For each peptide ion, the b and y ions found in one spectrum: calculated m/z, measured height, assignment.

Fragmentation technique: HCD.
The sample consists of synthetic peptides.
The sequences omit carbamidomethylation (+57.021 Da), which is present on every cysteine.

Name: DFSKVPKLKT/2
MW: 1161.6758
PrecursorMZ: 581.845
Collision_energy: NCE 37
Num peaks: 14
120.066 57 y1
248.160 49 y2
263.103 49 b2
343.234 6 y6++
350.135 17 b3
361.245 12 y3
478.230 16 b4
489.340 9 y4
522.316 13 b9++
577.298 66 b5
586.392 100 y5
685.461 25 y6
900.588 26 y8
915.530 16 b8

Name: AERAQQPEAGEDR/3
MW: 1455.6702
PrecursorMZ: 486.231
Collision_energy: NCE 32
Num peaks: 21
175.119 26 y1
201.087 8 b2
274.127 2 y5++
278.646 24 b5++
290.146 23 y2
342.675 14 b6++
357.188 9 b3
387.175 39 y7++
391.201 5 b7++
419.188 5 y3
428.225 10 b4
455.723 2 b8++
476.210 47 y4
547.247 100 y5
556.284 60 b5
628.803 4 y11++
676.290 32 y6
684.342 66 b6
693.324 3 y12++
773.342 70 y7
910.438 3 b8

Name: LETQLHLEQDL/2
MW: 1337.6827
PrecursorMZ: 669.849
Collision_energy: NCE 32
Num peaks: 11
132.102 45 y1
243.134 100 b2
247.129 34 y2
722.383 59 b6
754.373 30 y6
835.467 23 b7
964.510 41 b8
1092.568 21 b9
1096.563 73 y9
1207.595 31 b10
1225.606 19 y10